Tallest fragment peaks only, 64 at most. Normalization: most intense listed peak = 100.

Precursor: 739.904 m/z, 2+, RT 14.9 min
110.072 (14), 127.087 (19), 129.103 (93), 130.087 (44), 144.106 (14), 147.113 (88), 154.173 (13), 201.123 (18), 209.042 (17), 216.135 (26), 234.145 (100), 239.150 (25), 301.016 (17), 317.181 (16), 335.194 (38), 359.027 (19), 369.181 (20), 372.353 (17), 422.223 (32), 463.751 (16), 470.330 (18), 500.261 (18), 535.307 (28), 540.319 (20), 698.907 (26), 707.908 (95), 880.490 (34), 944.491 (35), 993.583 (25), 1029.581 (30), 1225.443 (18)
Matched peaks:
y1-H2O	129.103
y1-NH3	130.087
y1	147.113
SI internal	201.123
y2-H2O	216.135
y2	234.145
b2-NH3	239.150
y3-H2O	317.181
y3	335.194
y4	422.223
b9-H2O++	463.751
y5	535.307
b5	540.319
b9	944.491
b10-CH4SO	993.583
Call: VRNGIGM(ox)SILSTSK
Probability correct: 90%
Next best: nothing close
Elemental formula: C61H111N19O21S
Share of listed intensity explained: 61%
Backbone bonds with an ion: 6 of 13
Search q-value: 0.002
Protein's organism: Nitrospira moscoviensis
Residues the ladder does not order: V1-I5, G6-I9

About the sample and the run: Sample source (organism): Nitrospira moscoviensis. The sample: strain: M-1; genome: NZ_CP011801.1; material: cells; medium: NOB mineral salts medium with nitrite; setting: membrane bioreactor, steady state; extract: membrane protein fraction (DDM solubilised). The protein sample was treated with trypsin for digestion. Which instrument? Q Exactive.